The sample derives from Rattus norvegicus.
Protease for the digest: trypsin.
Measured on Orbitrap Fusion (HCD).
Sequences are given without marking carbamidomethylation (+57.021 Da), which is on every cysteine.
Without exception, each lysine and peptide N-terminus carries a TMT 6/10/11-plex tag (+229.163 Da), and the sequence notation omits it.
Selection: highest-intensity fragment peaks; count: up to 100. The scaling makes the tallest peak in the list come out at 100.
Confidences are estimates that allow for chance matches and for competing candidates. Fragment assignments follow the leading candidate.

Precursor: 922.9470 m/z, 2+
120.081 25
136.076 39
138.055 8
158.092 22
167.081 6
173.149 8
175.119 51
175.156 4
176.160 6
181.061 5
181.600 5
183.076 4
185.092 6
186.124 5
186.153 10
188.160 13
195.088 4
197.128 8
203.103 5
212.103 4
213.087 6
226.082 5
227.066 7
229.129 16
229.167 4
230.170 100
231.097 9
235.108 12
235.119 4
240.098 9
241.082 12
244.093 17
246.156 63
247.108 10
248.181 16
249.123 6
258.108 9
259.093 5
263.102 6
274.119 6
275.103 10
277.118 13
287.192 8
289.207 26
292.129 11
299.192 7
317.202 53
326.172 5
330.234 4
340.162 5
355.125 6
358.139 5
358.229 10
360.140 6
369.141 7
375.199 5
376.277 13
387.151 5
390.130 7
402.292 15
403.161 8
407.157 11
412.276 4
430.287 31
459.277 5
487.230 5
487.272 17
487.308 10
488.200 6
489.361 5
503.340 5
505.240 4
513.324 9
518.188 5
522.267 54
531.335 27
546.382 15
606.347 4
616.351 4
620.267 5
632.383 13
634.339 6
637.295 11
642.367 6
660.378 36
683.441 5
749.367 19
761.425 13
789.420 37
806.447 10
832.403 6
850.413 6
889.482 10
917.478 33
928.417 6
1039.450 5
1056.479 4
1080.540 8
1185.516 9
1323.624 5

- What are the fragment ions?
  175.119 -> y1 +R, 246.156 -> y2 +A, 375.199 -> y3 +E, 522.267 -> y4 +F, 637.295 -> y5 +D, 928.417 -> y7 +YQ, 1056.479 -> y8 +Q, 1185.516 -> y9 +E, 317.202 -> b1 +S, 430.287 -> b2 +L, 531.335 -> b3 +T, 660.378 -> b4 +E, 789.420 -> b5 +E, 917.478 -> b6 +Q, 1080.540 -> b7 +Y, 1323.624 -> b9 +QD, 158.092 -> y1-NH3, 229.129 -> y2-NH3, 505.240 -> y4-NH3, 620.267 -> y5-NH3, 1039.450 -> y8-NH3, 412.276 -> b2-H2O, 513.324 -> b3-H2O, 642.367 -> b4-H2O, 289.207 -> a1, 402.292 -> a2, 503.340 -> a3, 632.383 -> a4, 761.425 -> a5, 889.482 -> a6, 203.103 -> internal TE-CO, 213.087 -> internal TE-H2O, 231.097 -> internal TE, 235.108 -> internal DF-CO, 240.098 -> internal EQ-H2O, 241.082 -> internal EE-H2O, 244.093 -> internal QD, 249.123 -> internal FE-CO, 258.108 -> internal EQ, 259.093 -> internal EE, 263.102 -> internal DF, 277.118 -> internal FE, 292.129 -> internal QY, 360.140 -> internal TEE, 369.141 -> internal EEQ-H2O, 387.151 -> internal EEQ, 407.157 -> internal YQD, 488.200 -> internal TEEQ, 120.081 -> Imm-F, 136.076 -> Imm-Y, 230.170 -> whole tag

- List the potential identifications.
  #1 SLTEEQYQDFEAR (very strong)

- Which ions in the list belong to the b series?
  b1, b2, b3, b4, b5, b6, b7 and b9.

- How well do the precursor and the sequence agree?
  The m/z calculates to 922.9468, so the error is +0.2 ppm.

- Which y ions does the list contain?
  y1, y2, y3, y4, y5, y7, y8 and y9.

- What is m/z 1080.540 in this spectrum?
  The signal at m/z 1080.540 is annotated b7: the first 7 residues (SLTEEQY), charge 1+.